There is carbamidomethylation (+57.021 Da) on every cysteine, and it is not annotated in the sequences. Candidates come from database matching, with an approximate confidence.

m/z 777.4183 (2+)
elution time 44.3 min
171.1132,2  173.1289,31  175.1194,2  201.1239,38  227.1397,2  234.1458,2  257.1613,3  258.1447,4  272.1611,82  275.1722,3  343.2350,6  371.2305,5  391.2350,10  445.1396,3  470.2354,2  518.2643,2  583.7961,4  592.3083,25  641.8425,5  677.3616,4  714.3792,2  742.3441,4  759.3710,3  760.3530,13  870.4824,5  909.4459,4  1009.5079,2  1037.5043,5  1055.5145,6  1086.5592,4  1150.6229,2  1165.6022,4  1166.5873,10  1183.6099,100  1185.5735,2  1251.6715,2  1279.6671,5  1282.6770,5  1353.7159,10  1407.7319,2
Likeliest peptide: SIAVPTDRPVNEQK [99%]
Chemical formula: C66H112N20O23
Explained intensity: 86%
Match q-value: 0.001
Residues whose order the peaks leave open: S1-I2, T6-D7, P9-N11
Fragment ions:
275.1722 y2
714.3792 y6
870.4824 y7
1086.5592 y9
1183.6099 y10
592.3083 y10++
1282.6770 y11
641.8425 y11++
1353.7159 y12
677.3616 y12++
201.1239 b2
272.1611 b3
371.2305 b4
1150.6229 b11
1279.6671 b12
1407.7319 b13
257.1613 y2-H2O
258.1447 y2-NH3
1165.6022 y10-H2O
1166.5873 y10-NH3
583.7961 y10-NH3++
173.1289 a2
343.2350 a4
1251.6715 a12
171.1132 int AV
470.2354 int PTDR

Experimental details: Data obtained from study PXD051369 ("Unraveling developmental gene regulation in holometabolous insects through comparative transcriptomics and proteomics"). Material from Bombyx mori was analysed. Recorded for this sample: material: whole animal; time: pupa, day 3 post-pupation; stage: pupa. Proteins were subjected to digestion with trypsin. Mass spectrometer Orbitrap Exploris 480, fragmentation HCD.